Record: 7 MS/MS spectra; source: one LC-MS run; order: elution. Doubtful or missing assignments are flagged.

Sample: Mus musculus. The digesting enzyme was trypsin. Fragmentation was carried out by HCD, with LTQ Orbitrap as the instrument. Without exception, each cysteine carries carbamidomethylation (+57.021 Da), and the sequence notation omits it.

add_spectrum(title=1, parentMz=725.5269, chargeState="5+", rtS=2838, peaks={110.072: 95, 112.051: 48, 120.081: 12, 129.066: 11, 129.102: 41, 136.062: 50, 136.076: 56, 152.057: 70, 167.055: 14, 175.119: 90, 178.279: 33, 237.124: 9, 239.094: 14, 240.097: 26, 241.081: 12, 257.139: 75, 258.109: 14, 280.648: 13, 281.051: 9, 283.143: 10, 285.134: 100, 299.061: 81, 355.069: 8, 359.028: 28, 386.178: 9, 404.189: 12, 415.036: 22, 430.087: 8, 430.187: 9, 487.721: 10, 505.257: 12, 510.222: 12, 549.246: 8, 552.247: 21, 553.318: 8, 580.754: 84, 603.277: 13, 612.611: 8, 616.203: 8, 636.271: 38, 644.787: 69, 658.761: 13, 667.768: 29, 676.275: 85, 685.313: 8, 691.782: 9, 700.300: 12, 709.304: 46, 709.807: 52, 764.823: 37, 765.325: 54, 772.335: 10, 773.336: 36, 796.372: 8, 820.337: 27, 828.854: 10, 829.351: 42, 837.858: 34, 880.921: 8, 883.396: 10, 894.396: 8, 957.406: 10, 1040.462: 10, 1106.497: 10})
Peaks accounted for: 175.119 y1 +R, 404.189 y3 +ND, 280.648 y4(2+) +R, 487.721 y8(2+), 552.247 y9(2+) +E, 580.754 y10(2+) +G, 644.787 y11(2+) +Q, 430.187 y11(3+), 709.304 y12(2+) +E, 773.336 y13(2+) +Q, 837.858 y14(2+) +E, 894.396 y15(2+) +I, 285.134 b2 +HF, 549.246 b4 +YT, 1040.462 b8, 612.611 b14(3+), 386.178 y3-18, 772.335 y6-17, 957.406 y8-17, 636.271 y11-17(2+), 700.300 y12-18(2+), 764.823 y13-17(2+), 828.854 y14-18(2+), 829.351 y14-17(2+), 257.139 a2, 240.097 int(EQ-18), 258.109 int(EQ), 110.072 imm H, 120.081 imm F, 136.076 imm Y, 709.807 y12(2+) isotope, 765.325 y13-17(2+) isotope
Candidate peptides:
- HFYTFTNEHHKETYIEQEQGENANDRNDR picked at isotope +1, probability 98%
Chemical formula: C154H220N48O55
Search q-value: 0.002

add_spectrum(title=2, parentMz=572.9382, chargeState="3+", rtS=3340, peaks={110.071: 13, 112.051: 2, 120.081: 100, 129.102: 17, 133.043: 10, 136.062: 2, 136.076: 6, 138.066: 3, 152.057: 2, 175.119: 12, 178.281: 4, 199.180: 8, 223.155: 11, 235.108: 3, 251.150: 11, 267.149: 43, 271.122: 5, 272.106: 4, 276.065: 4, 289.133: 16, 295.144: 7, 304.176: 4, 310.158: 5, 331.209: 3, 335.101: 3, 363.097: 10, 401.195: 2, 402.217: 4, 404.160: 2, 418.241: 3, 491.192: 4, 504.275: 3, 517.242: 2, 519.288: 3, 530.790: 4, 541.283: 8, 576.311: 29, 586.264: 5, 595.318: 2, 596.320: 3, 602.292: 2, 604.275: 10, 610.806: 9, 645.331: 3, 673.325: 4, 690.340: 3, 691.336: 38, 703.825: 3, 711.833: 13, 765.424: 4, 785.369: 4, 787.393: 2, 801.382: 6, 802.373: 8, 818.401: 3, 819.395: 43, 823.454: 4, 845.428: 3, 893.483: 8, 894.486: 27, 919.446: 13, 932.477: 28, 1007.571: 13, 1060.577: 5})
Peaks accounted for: 175.119 y1 +R, 331.209 y3 +GV, 418.241 y4 +S, 519.288 y5 +T, 576.311 y6 +G, 691.336 y7 +N(deam), 819.395 y8 +Q, 932.477 y9 +I, 1060.577 y10 +K, 530.790 y10(2+), 610.806 y11(2+) +C, 711.833 y13(2+) +SD, 785.369 y14(2+) +F, 295.144 b2 +FF, 673.325 y7-18, 801.382 y8-18, 802.373 y8-17, 401.195 y8-18(2+), 602.292 y11-17(2+), 267.149 a2, 235.108 int(FS), 276.065 int(DC), 289.133 int(CK), 363.097 int(SDC), 402.217 int(CKI), 404.160 int(DCK), 491.192 int(SDCK), 517.242 int(DCKI), 120.081 imm F, 133.043 imm C(cam)
Candidate peptides:
- FFSDCKIQN(deam)GTSGVR, probability 99%
Chemical formula: C73H113N21O25S
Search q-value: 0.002

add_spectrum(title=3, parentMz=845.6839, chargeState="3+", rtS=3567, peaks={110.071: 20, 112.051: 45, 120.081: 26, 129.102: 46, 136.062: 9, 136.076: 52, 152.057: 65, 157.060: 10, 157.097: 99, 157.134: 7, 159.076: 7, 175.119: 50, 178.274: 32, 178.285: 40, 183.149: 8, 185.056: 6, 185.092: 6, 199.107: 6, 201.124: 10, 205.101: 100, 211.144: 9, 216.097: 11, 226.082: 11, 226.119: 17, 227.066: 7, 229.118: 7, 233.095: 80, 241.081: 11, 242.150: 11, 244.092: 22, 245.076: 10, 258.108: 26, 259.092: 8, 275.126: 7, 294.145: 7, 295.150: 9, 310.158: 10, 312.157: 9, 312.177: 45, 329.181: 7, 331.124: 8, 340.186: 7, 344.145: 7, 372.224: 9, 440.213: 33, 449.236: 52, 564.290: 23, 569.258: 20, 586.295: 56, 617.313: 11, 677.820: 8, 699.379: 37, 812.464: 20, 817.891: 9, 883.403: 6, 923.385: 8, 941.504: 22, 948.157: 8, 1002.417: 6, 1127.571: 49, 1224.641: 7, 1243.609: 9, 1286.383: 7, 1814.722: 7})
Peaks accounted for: 175.119 y1 +R, 312.177 y2 +H, 449.236 y3 +H, 586.295 y4 +H, 699.379 y5 +L, 812.464 y6 +L, 941.504 y7 +E, 1127.571 y9 +GE, 564.290 y9(2+), 923.385 y15(2+), 233.095 b2 +TM, 295.150 y2-17, 205.101 a2, 201.124 int(VE-28), 216.097 int(NE-28), 226.082 int(NE-18), 227.066 int(ED-18), 229.118 int(VE), 241.081 int(EE-18), 244.092 int(NE), 245.076 int(ED), 259.092 int(EE), 275.126 int(HH), 344.145 int(VED), 110.071 imm H
Candidate peptides:
- TMVEDNEDDDEDGEELLHHHR, probability 99%
Chemical formula: C101H151N31O44S
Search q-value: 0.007

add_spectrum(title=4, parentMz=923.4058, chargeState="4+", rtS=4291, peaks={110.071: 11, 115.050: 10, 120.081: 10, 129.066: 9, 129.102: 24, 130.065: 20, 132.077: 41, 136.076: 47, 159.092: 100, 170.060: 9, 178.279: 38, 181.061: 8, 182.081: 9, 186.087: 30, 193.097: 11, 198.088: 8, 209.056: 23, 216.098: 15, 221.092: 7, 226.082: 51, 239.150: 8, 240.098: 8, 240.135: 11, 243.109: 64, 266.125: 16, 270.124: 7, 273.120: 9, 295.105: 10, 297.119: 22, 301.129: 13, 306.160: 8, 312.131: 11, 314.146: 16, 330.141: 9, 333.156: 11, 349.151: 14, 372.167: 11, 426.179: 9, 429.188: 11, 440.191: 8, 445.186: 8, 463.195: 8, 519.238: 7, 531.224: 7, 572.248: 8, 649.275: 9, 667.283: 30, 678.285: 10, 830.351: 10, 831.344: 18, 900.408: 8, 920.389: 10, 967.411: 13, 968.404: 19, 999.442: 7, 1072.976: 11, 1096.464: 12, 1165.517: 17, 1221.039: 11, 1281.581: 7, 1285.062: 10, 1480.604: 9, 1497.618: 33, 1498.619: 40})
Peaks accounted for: 182.081 y1 +Y, 667.283 y5, 830.351 y6 +Y, 967.411 y7 +H, 1497.618 y11, 243.109 b2 +NQ, 330.141 b3 +S, 678.285 b6 +QGY, 920.389 b8 +NQ, 1480.604 y11-17, 226.082 b2-17, 312.131 b3-18, 440.191 b4-18, 186.087 int(QG), 193.097 int(GY-28), 198.088 int(QS-18), 216.098 int(QS), 221.092 int(GY), 266.125 int(QH), 273.120 int(SQG), 301.129 int(HY), 314.146 int(QQG), 333.156 int(GQF), 349.151 int(QGY), 372.167 int(WGQ), 429.188 int(NQW), 463.195 int(QGYN), 519.238 int(GQFW), 531.224 int(PW(diox)SQ), 831.344 int(PW(diox)SQHY), 110.071 imm H, 120.081 imm F, 136.076 imm Y, 159.092 imm W, 1498.619 y11 isotope
Candidate peptides:
- NQSQGYNQWQQGQFWGQKPW(diox)SQHYHQGYY, probability 35%

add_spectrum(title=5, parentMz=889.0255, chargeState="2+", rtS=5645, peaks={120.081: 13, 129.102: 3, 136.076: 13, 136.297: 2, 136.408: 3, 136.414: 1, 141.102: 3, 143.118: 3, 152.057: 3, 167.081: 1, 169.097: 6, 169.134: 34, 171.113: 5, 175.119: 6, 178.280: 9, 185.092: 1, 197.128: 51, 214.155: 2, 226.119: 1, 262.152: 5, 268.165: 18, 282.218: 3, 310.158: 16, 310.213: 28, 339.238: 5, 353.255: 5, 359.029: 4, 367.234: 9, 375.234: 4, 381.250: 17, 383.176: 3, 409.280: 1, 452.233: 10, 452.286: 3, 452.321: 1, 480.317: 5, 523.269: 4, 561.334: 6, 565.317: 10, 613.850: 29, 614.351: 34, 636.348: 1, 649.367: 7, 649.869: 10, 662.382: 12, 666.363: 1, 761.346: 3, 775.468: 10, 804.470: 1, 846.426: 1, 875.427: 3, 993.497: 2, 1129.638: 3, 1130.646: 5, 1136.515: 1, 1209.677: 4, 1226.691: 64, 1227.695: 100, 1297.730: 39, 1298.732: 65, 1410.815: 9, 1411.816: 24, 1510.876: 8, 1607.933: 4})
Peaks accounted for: 175.119 y1 +R, 262.152 y2 +S, 375.234 y3 +I, 561.334 y5 +SV, 662.382 y6 +T, 775.468 y7 +I, 1129.638 y8 +K(bio), 1226.691 y9 +P, 613.850 y9(2+), 1297.730 y10 +A, 649.367 y10(2+), 1410.815 y11 +I, 171.113 b2 +VA, 268.165 b3 +P, 367.234 b4 +V, 480.317 b5 +I, 143.118 a2, 339.238 a4, 452.321 a5, 310.213 int(PVI), 381.250 int(APVI), 523.269 int(APK(bio)), 565.317 int(PK(bio)I), 666.363 int(PK(bio)IT), 614.351 y9(2+) isotope, 649.869 y10(2+) isotope
Candidate peptides:
- VAPVIAPK(bio)ITSVISR, probability 90%
Chemical formula: C81H141N21O21S
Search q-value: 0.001

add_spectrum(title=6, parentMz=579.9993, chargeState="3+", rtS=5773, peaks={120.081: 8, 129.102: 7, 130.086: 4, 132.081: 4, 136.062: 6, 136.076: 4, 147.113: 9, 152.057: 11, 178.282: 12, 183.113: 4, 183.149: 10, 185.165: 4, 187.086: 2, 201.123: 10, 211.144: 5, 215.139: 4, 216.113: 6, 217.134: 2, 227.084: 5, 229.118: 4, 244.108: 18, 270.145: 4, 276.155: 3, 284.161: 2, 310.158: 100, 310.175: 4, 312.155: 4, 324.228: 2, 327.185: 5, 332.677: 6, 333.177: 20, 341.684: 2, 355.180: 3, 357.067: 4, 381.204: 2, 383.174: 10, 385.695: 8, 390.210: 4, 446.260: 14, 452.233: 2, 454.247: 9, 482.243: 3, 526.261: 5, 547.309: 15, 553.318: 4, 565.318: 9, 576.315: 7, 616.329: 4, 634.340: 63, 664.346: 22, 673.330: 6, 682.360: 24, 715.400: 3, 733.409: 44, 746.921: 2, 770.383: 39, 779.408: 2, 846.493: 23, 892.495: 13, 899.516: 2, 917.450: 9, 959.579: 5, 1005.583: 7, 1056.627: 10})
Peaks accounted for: 147.113 y1 +K, 276.155 y2 +E, 333.177 y3 +G, 446.260 y4 +L, 547.309 y5 +T, 634.340 y6 +S, 733.409 y7 +V, 846.493 y8 +L, 959.579 y9 +L, 1056.627 y10 +P, 229.118 b2 +EV, 682.360 b4 +VK(bio), 341.684 b4(2+), 779.408 b5 +P, 390.210 b5(2+), 892.495 b6 +L, 1005.583 b7 +L, 129.102 y1-18, 130.086 y1-17, 616.329 y6-18, 715.400 y7-18, 746.921 y12-17(2+), 310.175 b3-18, 664.346 b4-18, 332.677 b4-18(2+), 381.204 b5-18(2+), 201.123 a2, 183.149 int(PL-28), 211.144 int(PL), 215.139 int(TL), 324.228 int(PLL), 452.233 int(K(bio)P), 454.247 int(VK(bio)), 553.318 int(VVK(bio)), 565.318 int(K(bio)PL)
Candidate peptides:
- EVVK(bio)PLLVSTLGEK, probability 90%
Chemical formula: C79H136N18O23S
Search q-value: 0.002

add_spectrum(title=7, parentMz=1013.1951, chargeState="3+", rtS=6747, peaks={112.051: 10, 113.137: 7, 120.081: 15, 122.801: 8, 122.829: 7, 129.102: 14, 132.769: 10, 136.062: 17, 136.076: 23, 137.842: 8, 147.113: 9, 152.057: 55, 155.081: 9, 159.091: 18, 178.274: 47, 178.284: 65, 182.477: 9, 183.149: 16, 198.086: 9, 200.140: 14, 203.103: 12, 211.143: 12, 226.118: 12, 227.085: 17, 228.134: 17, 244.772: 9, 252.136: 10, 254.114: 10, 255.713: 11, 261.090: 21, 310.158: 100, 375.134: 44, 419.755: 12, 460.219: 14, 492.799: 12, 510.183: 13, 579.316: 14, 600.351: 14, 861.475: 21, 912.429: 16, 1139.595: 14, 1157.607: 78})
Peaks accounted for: 147.113 y1 +K, 600.351 y3 +K(bio)V, 861.475 y5 +NF, 1157.607 y8 +PQA, 579.316 y8(2+), 261.090 b2 +ME, 375.134 b3 +N, 129.102 y1-18, 120.081 imm F
Candidate peptides:
- MENILSGNPLLNLTGPSQPQANFK(bio)VK picked at isotope +1, probability 35%